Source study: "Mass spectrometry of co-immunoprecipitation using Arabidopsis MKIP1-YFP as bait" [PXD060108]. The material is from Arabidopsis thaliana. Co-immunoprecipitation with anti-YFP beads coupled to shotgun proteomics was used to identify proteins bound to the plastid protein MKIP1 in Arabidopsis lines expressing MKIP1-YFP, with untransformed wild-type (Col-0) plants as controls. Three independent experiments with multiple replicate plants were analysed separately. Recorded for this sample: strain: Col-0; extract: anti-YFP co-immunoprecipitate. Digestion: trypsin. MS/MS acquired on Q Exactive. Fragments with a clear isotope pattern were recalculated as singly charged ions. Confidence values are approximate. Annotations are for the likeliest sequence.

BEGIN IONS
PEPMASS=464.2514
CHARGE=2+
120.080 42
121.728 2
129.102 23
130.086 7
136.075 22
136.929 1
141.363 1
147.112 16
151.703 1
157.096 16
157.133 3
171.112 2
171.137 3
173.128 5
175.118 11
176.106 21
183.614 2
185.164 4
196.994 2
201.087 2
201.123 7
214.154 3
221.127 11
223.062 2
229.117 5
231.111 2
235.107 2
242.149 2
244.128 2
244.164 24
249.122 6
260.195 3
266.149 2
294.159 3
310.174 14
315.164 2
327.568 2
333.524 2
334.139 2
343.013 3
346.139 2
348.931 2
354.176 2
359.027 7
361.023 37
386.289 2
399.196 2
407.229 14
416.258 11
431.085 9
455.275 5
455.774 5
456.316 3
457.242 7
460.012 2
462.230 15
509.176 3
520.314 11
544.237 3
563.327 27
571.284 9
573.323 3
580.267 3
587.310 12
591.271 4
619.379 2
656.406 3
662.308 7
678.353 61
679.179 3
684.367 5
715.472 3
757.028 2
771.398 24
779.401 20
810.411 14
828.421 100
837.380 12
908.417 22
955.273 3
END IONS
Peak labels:
mz,ion
120.080,Imm-F
129.102,a2
130.086,y1-NH3
136.075,Imm-Y
147.112,y1
157.096,b2
244.128,b3
310.174,y2
315.164,internal SLN
457.242,y3
462.230,internal SLNF
571.284,y4
684.367,y5
771.398,y6
810.411,y7-H2O
828.421,y7
Proposed peptide: VGSLNFYK
Estimated probability: 99%
Formula: C44H66N10O12; Monoisotopic mass: 926.4862 Da; Bonds covered: 7 of 7; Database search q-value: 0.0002; Species: Arabidopsis thaliana; Measured neutral mass: 926.488 Da; Residues whose order the peaks leave open: none